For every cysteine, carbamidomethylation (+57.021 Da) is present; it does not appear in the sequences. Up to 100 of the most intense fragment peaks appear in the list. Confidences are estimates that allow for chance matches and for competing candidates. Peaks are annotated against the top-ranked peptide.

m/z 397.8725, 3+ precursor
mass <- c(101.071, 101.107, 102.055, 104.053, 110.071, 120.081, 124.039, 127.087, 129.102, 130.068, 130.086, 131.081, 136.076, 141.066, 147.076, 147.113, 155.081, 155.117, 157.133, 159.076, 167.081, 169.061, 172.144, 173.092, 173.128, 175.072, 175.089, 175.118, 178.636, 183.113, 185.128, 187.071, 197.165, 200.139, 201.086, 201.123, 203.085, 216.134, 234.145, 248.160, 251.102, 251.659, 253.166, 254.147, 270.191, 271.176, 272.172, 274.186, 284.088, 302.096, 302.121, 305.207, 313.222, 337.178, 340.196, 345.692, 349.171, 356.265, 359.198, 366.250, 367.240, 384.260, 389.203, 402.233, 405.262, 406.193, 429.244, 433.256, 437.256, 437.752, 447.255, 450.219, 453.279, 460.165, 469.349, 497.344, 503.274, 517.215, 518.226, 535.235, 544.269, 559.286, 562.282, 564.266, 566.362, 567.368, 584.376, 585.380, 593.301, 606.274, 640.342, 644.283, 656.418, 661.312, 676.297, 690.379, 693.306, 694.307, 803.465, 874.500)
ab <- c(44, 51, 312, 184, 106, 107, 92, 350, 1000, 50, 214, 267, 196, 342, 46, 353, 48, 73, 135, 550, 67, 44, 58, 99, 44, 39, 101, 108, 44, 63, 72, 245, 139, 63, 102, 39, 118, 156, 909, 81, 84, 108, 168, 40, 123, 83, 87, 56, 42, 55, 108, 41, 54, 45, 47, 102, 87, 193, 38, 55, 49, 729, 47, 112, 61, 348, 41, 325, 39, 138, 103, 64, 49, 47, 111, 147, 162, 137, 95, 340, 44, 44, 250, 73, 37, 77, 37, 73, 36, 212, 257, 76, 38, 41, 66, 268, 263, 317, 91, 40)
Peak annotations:
147.11: y1+ +K
248.16: y2+ +T
447.26: y4+ +AQ
562.28: y5+ +D
690.38: y6+ +K
345.69: y6++
803.47: y7+ +I
402.23: y7++
874.50: y8+ +A
437.75: y8++
503.27: y9++ +M
187.07: b2+ +GE
129.10: y1-H2O+
130.09: y1-NH3+
429.24: y4-H2O+
544.27: y5-H2O+
337.18: y6-NH3++
559.29: y10-NH3++
169.06: b2-H2O+
159.08: a2+
313.22: internal AIK
101.07: imm(Q)
101.11: imm(K)
102.06: imm(E)
104.05: imm(M)
Peptide call: GEMAIKDAQTK (confidence 0.99)
Mods: none; Formula: C49H86N14O18S; Monoisotopic mass: 1190.5965 Da; Matched intensity: 32%; Bonds covered: 8 of 10; Precursor neutral mass: 1190.596 Da; Residues whose order the peaks leave open: G1-E2, A8-Q9
Apparently also in the isolation window: KAAIISAEGDSK, charge 3, m/z 397.22; its peaks: b2+ 200.14, y2+ 234.15, b3+ 271.18, y3+ 349.17, b4+ 384.26, y4+ 406.19, b5+ 497.34, y5+ 535.24, b6+ 584.38, y6+ 606.27, y7+ 693.31

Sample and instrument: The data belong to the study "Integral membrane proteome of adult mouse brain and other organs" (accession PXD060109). The sample comes from Mus musculus. The sample: genotype: wild type; material: intestine; extract: integral membrane fraction (carbonate-extracted); time: adult. Cleaved with trypsin.